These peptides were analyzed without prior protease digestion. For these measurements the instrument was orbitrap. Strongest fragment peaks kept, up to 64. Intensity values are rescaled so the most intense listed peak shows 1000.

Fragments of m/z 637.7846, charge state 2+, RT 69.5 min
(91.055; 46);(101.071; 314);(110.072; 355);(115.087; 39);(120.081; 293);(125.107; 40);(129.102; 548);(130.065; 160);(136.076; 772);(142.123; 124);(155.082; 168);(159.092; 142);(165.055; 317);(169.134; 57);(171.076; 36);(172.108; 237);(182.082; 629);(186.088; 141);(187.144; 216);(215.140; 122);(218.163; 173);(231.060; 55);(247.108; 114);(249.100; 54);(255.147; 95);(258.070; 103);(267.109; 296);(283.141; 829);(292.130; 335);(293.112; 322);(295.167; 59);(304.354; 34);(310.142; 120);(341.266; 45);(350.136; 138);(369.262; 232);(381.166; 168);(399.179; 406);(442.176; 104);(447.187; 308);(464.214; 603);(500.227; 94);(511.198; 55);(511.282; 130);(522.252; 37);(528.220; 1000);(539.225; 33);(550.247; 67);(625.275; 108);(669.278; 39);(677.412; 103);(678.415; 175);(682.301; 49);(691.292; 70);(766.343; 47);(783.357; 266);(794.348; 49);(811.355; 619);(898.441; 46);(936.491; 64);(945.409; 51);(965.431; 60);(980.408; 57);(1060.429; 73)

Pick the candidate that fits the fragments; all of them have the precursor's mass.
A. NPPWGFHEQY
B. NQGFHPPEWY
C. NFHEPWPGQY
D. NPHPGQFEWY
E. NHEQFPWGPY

Option C: NFHEPWPGQY. How many b and y ions match? 3 for A, 1 for B, 8 for C, 1 for D and 2 for E.

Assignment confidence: firm, 99%
Annotated peaks: {"101.07": "Imm-Q", "110.07": "Imm-H", "120.08": "Imm-F", "136.08": "Imm-Y", "155.08": "internal PG", "159.09": "Imm-W", "182.08": "y1", "186.09": "internal GQ", "249.10": "internal HE-H2O", "267.11": "internal HE", "283.14": "internal PGQ", "292.13": "y2-H2O", "293.11": "y2-NH3", "310.14": "y2", "350.14": "y3-NH3", "381.17": "b3-H2O", "399.18": "b3", "447.19": "y4-NH3", "464.21": "y4", "500.23": "a4", "511.20": "b4-NH3", "528.22": "b4", "550.25": "internal HEPW", "625.28": "b5", "783.36": "a6", "811.36": "b6", "965.43": "b8"}